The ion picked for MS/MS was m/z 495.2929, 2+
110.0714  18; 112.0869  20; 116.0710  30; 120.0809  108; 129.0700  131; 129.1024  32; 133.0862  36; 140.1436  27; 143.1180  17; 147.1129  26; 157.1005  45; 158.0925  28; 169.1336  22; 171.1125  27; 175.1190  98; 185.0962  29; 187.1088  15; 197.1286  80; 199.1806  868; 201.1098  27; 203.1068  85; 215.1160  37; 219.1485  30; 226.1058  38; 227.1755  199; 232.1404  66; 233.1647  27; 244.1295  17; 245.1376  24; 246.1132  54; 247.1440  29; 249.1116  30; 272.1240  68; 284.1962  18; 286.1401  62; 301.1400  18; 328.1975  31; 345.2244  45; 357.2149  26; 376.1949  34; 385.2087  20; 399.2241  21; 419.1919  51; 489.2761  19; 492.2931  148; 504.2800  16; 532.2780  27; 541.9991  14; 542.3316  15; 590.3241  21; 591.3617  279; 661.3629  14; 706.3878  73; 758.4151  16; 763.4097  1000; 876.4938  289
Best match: ILGDVFIGR
Assignment confidence: very high, 99%
Formula: C46H76N12O12
Calculated monoisotopic mass: 988.5706 Da
Error: +0.7 ppm
Matched intensity: 78%
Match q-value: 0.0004
Protein match: Cathepsin D (CTSD, P07339)
Protein's organism: Homo sapiens
Observed mass: 988.571 Da
Cleavage: one end was not made by the enzyme
Ion assignments:
175.1190 → y1
232.1404 → y2
345.2244 → y3
492.2931 → y4
591.3617 → y5
706.3878 → y6
763.4097 → y7
876.4938 → y8
227.1755 → b2
284.1962 → b3
399.2241 → b4
158.0925 → y1-NH3
215.1160 → y2-NH3
328.1975 → y3-NH3
199.1806 → a2
143.1180 → internal LG-CO
171.1125 → internal LG
219.1485 → internal VF-CO
247.1440 → internal VF
272.1240 → internal GDV
286.1401 → internal LGD
385.2087 → internal LGDV
419.1919 → internal GDVF
112.0869 → immonium R-NH3
120.0809 → immonium F

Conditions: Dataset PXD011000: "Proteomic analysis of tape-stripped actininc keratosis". Derived from Homo sapiens. The study evaluates tape stripping of the stratum corneum as a non-invasive way to profile the skin proteome in actinic keratosis. Tape strips from lesional and normal skin of five patients were analysed by label-free LC-MS/MS, each in two technical replicate injections. The sample: material: skin stratum corneum (tape strip); clinical group: actinic keratosis lesion. The proteins underwent trypsin digestion. Instrument and fragmentation method: Q Exactive, HCD.